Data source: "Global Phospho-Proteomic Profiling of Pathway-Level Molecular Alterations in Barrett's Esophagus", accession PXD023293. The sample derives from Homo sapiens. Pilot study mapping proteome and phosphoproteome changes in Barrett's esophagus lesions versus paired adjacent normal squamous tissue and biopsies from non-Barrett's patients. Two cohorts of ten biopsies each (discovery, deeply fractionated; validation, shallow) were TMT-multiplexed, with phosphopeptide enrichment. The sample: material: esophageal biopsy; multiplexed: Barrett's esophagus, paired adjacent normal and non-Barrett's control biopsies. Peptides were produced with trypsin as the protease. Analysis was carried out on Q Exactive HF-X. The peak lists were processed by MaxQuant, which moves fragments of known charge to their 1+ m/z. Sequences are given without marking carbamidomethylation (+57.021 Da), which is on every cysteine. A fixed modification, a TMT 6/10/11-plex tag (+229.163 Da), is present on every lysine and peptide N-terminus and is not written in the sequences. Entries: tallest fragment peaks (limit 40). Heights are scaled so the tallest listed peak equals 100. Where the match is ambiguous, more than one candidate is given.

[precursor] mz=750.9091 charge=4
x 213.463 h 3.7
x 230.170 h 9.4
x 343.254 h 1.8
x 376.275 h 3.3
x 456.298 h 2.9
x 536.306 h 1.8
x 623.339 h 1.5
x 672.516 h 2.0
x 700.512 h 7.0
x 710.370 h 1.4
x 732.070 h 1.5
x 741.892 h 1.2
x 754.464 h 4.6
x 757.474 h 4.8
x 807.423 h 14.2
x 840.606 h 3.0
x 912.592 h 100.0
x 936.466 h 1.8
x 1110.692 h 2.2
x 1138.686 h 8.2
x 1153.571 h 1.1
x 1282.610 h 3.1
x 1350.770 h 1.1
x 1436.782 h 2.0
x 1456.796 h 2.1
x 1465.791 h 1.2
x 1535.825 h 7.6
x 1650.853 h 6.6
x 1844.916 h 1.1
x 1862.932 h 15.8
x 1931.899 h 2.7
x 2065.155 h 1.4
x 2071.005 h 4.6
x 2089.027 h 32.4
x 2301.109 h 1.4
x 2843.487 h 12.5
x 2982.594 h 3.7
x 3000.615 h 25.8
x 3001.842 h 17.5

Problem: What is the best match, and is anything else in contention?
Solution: LKPDPEPDDKNQEPSSCK (prob. 99%)

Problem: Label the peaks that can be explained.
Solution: b4 (912.592) | y14 (2089.027) | precursor (3000.615) | y12 (1862.932) | y5 (807.423) | tag ion (230.170) | b6 (1138.686) | y9 (1535.825) | b2 (700.512) | y10 (1650.853) | y14-H2O (2071.005) | y1 (376.275) | a6 (1110.692) | a2 (672.516) | b1 (343.254) | y2 (536.306) | y6 (936.466) | y3 (623.339) | b13 3+ (732.070) | y16 (2301.109) | b12 (2065.155) | y4 (710.370) | b9 (1465.791) | b8 (1350.770) | y12-H2O (1844.916)